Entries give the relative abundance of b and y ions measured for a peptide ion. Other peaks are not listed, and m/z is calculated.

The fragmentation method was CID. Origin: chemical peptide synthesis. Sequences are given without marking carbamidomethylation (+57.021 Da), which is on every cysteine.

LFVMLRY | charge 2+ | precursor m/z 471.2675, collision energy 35
182.0812(90) <y1>
261.1598(529) <b2>
338.1823(50) <y2>
341.1913(40) <y5^2+>
360.2282(180) <b3>
380.7306(110) <b6^2+>
414.7255(40) <y6^2+>
451.2664(130) <y3>
491.2686(30) <b4>
582.3068(350) <y4>
604.3527(30) <b5>
681.3752(999) <y5>
760.4539(180) <b6>
828.4437(30) <y6>

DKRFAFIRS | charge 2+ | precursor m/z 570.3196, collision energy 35
448.7587(30) <y7^2+>
512.8062(999) <y8^2+>
517.7983(50) <b8^2+>
740.4090(30) <y6>

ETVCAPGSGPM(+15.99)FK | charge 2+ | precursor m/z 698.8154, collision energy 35
294.1812(30) <y2>
418.7022(20) <y8^2+>
454.2207(20) <y9^2+>
490.1966(30) <b4>
534.2361(80) <y10^2+>
538.2694(40) <y4>
561.2337(90) <b5>
583.7703(110) <y11^2+>
595.2908(110) <y5>
682.3229(30) <y6>
739.3444(40) <y7>
802.3400(40) <b8>
836.3971(999) <y8>
859.3615(20) <b9>
907.4342(190) <y9>
1067.4648(130) <y10>
1103.4496(10) <b11>
1166.5333(20) <y11>
1250.5181(10) <b12>

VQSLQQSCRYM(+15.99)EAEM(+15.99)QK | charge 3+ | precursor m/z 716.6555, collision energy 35
211.6070(20) <y3^2+>
228.1343(50) <b2>
315.1663(10) <b3>
422.2068(20) <y3>
551.2494(10) <y4>
609.2681(40) <y9^2+>
622.2865(20) <y5>
625.8010(20) <b10^2+>
684.3675(80) <b6>
689.2834(110) <y10^2+>
699.3187(40) <b11^2+>
732.7994(90) <y11^2+>
751.3291(30) <y6>
763.8400(20) <b12^2+>
796.8287(100) <y12^2+>
860.8580(160) <y13^2+>
898.3645(20) <y7>
917.4000(130) <y14^2+>
937.3975(10) <b15^2+>
960.9161(999) <y15^2+>
1001.4268(20) <b16^2+>

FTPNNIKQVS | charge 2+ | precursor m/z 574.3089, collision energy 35
249.1234(60) <b2>
333.1768(10) <y3>
450.2509(999) <y8^2+>
461.2718(70) <y4>
472.2534(40) <b8^2+>
500.7747(20) <y9^2+>
521.7877(250) <b9^2+>
687.3461(80) <b6>
688.3988(50) <y6>
802.4418(10) <y7>
815.4410(20) <b7>
899.4945(250) <y8>
943.4996(50) <b8>